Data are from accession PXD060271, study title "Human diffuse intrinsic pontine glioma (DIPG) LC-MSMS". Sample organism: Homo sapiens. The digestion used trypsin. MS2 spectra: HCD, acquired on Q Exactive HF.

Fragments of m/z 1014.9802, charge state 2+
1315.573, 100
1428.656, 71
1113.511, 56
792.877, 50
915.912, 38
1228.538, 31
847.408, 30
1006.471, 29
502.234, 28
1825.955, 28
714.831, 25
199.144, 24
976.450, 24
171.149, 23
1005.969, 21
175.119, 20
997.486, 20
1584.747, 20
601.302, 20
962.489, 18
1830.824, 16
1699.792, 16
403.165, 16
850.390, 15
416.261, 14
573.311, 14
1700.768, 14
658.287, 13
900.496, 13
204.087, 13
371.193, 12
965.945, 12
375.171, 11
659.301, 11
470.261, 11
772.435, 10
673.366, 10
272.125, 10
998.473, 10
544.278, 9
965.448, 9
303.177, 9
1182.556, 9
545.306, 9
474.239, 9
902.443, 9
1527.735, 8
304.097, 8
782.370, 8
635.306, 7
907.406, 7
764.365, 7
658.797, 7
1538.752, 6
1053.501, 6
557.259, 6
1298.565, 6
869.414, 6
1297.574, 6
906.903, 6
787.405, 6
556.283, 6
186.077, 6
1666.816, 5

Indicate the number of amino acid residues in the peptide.
Residues: 17.

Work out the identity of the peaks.
171.149,a2
175.119,y1
199.144,b2
272.125,internal DGV
303.177,y2
304.097,internal EC[+71.0371]
371.193,internal QEL
403.165,internal VMDG
416.261,y3
474.239,a5
502.234,b5
545.306,y4
557.259,y8 2+
573.311,a6
601.302,b6
658.287,y10 2+
673.366,y5
714.831,y11 2+
764.365,y12 2+
792.877,y13 2+
847.408,y6
850.390,y14 2+
906.903,y15-H2O 2+
907.406,y15-NH3 2+
915.912,y15 2+
965.448,y16 2+
965.945,y16 2+ isotope
976.450,y7
1005.969,parent-H2O 2+
1006.471,parent-NH3 2+
1053.501,b10
1113.511,y8
1182.556,b11
1228.538,y9
1315.573,y10
1428.656,y11
1527.735,y12
1584.747,y13
1830.824,y15

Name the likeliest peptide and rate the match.
VVMDGVISDHEC[+71.0371]QELQR, probability 0.90

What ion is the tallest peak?
That peak, m/z 1315.573, is y10: the last 10 residues (SDHECQELQR), charge 1+.

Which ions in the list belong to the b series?
b2, b5, b6, b10 and b11.

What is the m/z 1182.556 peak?
The signal at m/z 1182.556 corresponds to b11, namely the first 11 residues (VVMDGVISDHE), charge 1+.